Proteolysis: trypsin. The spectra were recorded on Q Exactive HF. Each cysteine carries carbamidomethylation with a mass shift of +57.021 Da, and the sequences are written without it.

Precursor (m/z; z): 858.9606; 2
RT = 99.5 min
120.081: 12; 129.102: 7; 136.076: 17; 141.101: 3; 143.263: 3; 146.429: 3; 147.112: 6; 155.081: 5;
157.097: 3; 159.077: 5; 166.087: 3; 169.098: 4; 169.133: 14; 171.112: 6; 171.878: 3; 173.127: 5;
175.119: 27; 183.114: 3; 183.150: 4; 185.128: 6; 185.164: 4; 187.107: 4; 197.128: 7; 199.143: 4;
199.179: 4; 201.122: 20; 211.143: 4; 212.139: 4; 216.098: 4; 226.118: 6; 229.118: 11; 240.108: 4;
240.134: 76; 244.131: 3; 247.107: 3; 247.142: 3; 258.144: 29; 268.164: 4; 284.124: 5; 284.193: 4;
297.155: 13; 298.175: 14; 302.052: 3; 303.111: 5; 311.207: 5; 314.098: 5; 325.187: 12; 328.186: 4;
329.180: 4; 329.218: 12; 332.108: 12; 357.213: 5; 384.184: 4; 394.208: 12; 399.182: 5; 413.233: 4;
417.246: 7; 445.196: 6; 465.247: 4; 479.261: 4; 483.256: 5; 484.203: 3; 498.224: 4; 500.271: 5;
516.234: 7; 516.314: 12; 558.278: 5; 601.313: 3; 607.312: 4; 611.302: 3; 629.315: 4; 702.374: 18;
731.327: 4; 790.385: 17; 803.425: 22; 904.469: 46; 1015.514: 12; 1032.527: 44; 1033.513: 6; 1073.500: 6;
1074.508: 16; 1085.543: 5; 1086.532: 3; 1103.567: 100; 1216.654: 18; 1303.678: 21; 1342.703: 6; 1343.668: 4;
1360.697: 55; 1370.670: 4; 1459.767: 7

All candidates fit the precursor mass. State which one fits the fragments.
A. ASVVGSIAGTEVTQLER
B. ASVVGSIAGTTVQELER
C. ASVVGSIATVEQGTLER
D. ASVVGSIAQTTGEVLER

Candidate D: ASVVGSIAQTTGEVLER. Ion types: b and y; matched: 11 for A, 11 for B, 11 for C and 15 for D.

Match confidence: very strong
Fragment assignments: {"175.119": "y1", "417.246": "y3", "516.314": "y4", "702.374": "y6", "803.425": "y7", "904.469": "y8", "1032.527": "y9", "1103.567": "y10", "1216.654": "y11", "1303.678": "y12", "1360.697": "y13", "1459.767": "y14", "159.077": "b2", "258.144": "b3", "357.213": "b4", "1085.543": "y10-H2O", "1086.532": "y10-NH3", "1342.703": "y13-H2O", "1343.668": "y13-NH3", "240.134": "b3-H2O", "483.256": "b6-H2O", "329.218": "a4", "129.102": "internal VG-CO", "157.097": "internal VG", "169.098": "internal SV-H2O", "173.127": "internal SI-CO", "183.114": "internal SI-H2O", "185.128": "internal IA", "187.107": "internal SV", "199.143": "internal VV", "201.122": "internal SI", "226.118": "internal VGS-H2O", "229.118": "internal EV", "244.131": "internal VGS", "329.180": "internal GSIA", "1033.513": "y9 M+1"}